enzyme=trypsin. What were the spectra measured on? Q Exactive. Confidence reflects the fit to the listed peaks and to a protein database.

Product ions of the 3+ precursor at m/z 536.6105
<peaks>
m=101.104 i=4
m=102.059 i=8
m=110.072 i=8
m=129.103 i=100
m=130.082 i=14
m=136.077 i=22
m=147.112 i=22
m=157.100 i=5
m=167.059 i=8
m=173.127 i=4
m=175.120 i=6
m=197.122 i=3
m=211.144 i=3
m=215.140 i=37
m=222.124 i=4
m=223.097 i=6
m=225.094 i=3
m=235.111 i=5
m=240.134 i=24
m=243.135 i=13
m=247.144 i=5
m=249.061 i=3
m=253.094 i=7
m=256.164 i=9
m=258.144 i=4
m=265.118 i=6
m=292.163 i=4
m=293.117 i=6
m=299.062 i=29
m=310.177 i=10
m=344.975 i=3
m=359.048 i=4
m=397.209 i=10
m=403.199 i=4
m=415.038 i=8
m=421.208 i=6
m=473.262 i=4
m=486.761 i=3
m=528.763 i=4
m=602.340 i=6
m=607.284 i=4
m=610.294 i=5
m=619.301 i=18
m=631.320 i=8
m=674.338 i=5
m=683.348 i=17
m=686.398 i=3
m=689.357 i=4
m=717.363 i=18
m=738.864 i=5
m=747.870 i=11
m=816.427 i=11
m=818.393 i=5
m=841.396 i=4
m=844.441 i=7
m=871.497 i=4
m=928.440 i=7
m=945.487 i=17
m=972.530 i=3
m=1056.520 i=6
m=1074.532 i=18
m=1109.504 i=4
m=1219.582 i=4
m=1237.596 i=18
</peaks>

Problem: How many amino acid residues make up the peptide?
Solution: Number of residues: 13.

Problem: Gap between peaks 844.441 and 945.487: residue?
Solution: The difference is 101.046, which corresponds to threonine (T), residue mass 101.048.

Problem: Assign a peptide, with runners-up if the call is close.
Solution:
* IEKYETGRPHSYK	99%

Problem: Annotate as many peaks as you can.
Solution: 110.07 (Imm-H); 129.10 (y1-H2O); 136.08 (Imm-Y); 147.11 (y1); 215.14 (a2); 240.13 (int(EK-H2O)); 243.14 (b2); 258.14 (int(EK)); 292.16 (y2-H2O); 310.18 (y2); 397.21 (y3); 403.20 (int(EKY-H2O)); 421.21 (int(EKY)); 528.76 (y9-H2O^2); 610.29 (y10-H2O^2); 619.30 (y10^2); 631.32 (y5); 674.34 (y11-H2O^2); 683.35 (y11^2); 738.86 (y12-H2O^2); 747.87 (y12^2); 844.44 (y7); 945.49 (y8); 1056.52 (y9-H2O); 1074.53 (y9); 1219.58 (y10-H2O); 1237.60 (y10)